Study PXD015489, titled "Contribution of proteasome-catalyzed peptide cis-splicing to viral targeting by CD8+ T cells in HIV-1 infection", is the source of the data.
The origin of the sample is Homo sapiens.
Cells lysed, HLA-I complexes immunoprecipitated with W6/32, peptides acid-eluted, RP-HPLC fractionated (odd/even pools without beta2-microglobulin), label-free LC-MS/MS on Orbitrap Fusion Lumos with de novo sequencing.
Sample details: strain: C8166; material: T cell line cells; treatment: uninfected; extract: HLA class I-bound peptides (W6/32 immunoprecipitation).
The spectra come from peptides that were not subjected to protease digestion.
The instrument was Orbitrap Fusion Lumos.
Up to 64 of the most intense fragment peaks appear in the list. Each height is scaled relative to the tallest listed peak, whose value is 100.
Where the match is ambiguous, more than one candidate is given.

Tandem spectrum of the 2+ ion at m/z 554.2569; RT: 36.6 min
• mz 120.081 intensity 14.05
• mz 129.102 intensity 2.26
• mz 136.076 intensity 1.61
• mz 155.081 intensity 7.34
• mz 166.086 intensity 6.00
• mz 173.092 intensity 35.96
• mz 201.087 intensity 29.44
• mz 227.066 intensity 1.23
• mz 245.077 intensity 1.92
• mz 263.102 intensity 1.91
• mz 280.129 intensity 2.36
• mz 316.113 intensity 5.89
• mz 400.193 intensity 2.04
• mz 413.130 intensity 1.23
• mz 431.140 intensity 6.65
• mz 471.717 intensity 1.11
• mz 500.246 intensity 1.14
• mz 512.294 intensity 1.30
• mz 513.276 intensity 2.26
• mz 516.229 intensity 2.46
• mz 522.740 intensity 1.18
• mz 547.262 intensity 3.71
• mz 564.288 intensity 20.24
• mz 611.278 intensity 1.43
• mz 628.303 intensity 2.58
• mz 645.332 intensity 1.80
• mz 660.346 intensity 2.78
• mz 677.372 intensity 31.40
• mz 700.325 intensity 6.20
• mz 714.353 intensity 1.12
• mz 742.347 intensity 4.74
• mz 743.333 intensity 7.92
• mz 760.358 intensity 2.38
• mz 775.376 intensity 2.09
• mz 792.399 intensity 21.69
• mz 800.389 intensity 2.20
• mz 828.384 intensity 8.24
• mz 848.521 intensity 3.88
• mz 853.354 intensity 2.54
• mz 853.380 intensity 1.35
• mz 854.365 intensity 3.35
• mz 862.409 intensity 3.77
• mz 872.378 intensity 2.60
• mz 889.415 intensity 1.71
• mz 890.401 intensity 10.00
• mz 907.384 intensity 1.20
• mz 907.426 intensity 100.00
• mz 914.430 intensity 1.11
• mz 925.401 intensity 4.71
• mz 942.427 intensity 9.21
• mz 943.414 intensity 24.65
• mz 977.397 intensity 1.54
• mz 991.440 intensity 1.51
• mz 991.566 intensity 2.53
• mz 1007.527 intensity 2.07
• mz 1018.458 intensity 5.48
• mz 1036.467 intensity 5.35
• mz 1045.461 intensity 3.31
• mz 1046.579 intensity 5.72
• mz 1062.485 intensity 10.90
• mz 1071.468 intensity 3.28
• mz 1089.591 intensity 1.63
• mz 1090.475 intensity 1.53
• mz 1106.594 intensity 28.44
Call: AEDDIRQNF
Confidence in the match: 0.99
Mods: none
Formula: C46H70N14O18
Matched intensity: 71%
Bonds covered: 8 of 8
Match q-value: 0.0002
From protein: Protein DBF4 homolog A (DBF4, Q9UBU7)
Organism: Homo sapiens
Identified fragments: 166.086 = y1, 280.129 = y2, 564.288 = y4, 677.372 = y5, 792.399 = y6, 907.426 = y7, 1036.467 = y8, 201.087 = b2, 316.113 = b3, 431.140 = b4, 700.325 = b6, 828.384 = b7, 942.427 = b8, 471.717 = b8++, 263.102 = y2-NH3, 547.262 = y4-NH3, 660.346 = y5-NH3, 775.376 = y6-NH3, 889.415 = y7-H2O, 890.401 = y7-NH3, 1018.458 = y8-H2O, 413.130 = b4-H2O, 925.401 = b8-NH3, 173.092 = a2, 800.389 = a7, 914.430 = a8, 227.066 = int ED-H2O, 245.077 = int ED, 500.246 = int DDIR, 512.294 = int IRQN, 513.276 = int DIRQ, 120.081 = Imm-F